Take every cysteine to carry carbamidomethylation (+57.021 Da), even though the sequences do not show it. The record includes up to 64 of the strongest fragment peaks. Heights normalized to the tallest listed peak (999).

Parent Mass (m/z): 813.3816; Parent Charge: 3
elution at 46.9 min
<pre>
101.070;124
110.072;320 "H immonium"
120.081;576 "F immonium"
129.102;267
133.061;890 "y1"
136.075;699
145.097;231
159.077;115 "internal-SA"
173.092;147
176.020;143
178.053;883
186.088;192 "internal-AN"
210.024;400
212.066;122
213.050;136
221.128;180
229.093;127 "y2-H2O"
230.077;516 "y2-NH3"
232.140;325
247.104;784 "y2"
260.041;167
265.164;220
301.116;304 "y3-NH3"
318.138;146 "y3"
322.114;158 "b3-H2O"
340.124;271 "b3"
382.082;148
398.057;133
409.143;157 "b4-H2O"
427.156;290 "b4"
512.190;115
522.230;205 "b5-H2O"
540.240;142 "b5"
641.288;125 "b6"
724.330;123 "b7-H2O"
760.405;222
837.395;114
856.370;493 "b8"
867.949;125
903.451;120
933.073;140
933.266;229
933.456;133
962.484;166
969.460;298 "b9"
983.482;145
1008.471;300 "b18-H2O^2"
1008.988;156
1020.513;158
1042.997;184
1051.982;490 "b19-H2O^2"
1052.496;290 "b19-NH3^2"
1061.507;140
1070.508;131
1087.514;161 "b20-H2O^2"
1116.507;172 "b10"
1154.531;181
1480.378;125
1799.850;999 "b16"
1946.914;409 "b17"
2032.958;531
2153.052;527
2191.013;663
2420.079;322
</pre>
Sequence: DSHSLTTNIM[Oxidation]EILRGDFSSANN, 99%
Modifications: oxidation on M10; Chemical formula: C100H160N30O39S; Calculated mass: 2437.1180 Da; Precursor mass error: +2.1 ppm; Backbone bonds with an ion: 12 of 21; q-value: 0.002; From protein: Fibrinogen alpha chain (FGA, P02671); Order not fixed by the main ion series: D1-H3, T7-N8, E11-D16

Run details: Sample organism: Homo sapiens. Sample conditions: material: serum. The workflow contained no protease digestion step. Spectrometer: Q Exactive.